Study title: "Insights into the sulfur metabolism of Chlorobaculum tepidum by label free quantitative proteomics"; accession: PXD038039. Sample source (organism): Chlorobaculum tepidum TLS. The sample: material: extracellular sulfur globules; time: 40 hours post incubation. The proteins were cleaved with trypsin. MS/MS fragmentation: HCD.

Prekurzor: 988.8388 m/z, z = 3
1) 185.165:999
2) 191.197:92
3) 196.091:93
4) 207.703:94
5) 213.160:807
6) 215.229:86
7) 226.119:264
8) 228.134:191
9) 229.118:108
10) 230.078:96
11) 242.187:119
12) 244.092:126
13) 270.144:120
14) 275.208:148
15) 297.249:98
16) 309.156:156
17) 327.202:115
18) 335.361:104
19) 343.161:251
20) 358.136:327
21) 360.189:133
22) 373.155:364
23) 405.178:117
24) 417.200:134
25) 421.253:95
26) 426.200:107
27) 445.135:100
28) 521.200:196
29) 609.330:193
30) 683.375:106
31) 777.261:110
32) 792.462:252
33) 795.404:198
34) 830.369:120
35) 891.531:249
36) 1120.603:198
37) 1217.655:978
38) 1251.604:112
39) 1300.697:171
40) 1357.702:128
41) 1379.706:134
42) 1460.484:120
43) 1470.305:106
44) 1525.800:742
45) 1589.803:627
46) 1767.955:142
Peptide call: IVINDQYSTVELPAGM(ox)PNDVFQELKK
Reliability: 90%
Competing matches: n/a
Formula: C132H210N32O43S; Calculated monoisotopic mass: 2963.4950 Da; Precursor error: -0.2 ppm; Share of listed intensity explained: 80%; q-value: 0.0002; Precursor neutral mass: 2963.495 Da
Ion assignments: 185.165 (a2), 1217.655 (y10), 213.160 (b2), 1525.800 (b14-H2O), 1589.803 (y14), 373.155 (int PAGM(ox)), 358.136 (int NDQ), 226.119 (int PAG), 792.462 (y6), 343.161 (int IND), 891.531 (y7), 1120.603 (y9), 795.404 (y14(2+)), 521.200 (int NDQY), 609.330 (y10(2+)), 228.134 (int IN), 1300.697 (y11-CH4SO), 275.208 (y2), 417.200 (int STVE), 1357.702 (b12-H2O), 244.092 (int DQ), 242.187 (int LK), 405.178 (int FQE), 327.202 (int VIN), 229.118 (int VE), 426.200 (int PNDV), 683.375 (b6), 230.078 (int ND)